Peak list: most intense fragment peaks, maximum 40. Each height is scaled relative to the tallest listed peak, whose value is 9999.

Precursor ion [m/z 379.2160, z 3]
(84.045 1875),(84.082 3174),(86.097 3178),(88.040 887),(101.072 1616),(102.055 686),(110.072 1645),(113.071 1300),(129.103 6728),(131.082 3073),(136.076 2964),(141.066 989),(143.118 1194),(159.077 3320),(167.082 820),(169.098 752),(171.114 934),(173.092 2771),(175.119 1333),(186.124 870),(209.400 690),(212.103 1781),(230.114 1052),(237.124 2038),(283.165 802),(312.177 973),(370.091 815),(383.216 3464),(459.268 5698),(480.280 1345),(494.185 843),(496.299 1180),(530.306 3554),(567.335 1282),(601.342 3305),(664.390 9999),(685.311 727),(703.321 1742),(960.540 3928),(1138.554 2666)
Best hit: GTQGKPAIAHR
Confidence: confident, 99%
Modified residues: none; Molecular formula: C48H82N18O14; Monoisotopic mass: 1134.6258 Da; Error: +0.3 ppm; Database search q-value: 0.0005; Observed mass: 1134.626 Da
Peak identities: [(84.05, "immonium Q-NH3"), (84.08, "immonium K-NH3"), (86.10, "immonium L/I"), (101.07, "immonium Q"), (110.07, "immonium H"), (131.08, "a2+"), (141.07, "b2-H2O+"), (159.08, "b2+"), (175.12, "y1+"), (312.18, "y2+"), (383.22, "y3+"), (496.30, "y4+"), (567.34, "y5+"), (664.39, "y6+"), (960.54, "y9-NH3+")]

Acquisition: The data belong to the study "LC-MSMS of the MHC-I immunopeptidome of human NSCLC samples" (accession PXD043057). The sample was taken from Homo sapiens. Sample details: material: lung tumor tissue; clinical group: non-small cell lung carcinoma; extract: MHC class I immunoprecipitation (W6/32), eluted peptides. Keep in mind that nobody digested this sample with a protease before measuring it. The experiment used orbitrap as its mass spectrometer.